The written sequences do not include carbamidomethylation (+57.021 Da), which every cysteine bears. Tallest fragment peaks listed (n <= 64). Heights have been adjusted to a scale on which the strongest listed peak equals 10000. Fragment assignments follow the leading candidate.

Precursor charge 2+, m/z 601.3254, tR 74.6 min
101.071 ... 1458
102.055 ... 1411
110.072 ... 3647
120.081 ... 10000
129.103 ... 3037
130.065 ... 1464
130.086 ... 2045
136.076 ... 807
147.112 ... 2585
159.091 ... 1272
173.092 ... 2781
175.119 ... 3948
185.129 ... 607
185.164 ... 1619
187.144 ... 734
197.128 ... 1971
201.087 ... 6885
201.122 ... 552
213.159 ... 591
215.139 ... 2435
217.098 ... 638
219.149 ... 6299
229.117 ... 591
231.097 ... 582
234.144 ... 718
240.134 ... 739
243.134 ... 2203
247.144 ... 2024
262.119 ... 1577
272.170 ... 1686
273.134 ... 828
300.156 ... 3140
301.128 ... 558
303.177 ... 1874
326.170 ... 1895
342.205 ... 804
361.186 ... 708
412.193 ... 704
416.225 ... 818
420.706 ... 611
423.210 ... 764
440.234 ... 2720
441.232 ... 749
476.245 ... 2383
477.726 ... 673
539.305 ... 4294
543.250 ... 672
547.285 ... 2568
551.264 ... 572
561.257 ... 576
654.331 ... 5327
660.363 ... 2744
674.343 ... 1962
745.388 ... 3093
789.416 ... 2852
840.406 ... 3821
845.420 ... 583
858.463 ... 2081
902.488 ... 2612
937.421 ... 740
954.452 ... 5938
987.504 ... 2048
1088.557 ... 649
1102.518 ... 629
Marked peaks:
175.119 → y1
561.257 → y4
674.343 → y5
745.388 → y6
858.463 → y7
987.504 → y8
1088.557 → y9
215.139 → b2
543.250 → y4-H2O
197.128 → b2-H2O
326.170 → b3-H2O
187.144 → a2
101.071 → imm Q
102.055 → imm E
Likeliest peptide: LTELALQEER
Confidence: 0.99
Modifications: none; Chemical formula: C51H88N14O19; Calculated mass: 1200.6350 Da; Error: +1.0 ppm; Explained intensity: 19%; Backbone bonds with an ion: 7 of 9; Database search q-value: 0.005
Probable second peptide in the scan: VFNWDVHQR (2+), giving b2 247.144, y2 303.177, b3 361.186, y3 440.234, y4 539.305, y5 654.331, y6 840.406, y7 954.452

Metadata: The peptides result from digestion with trypsin. The mass spectrometer was Q Exactive.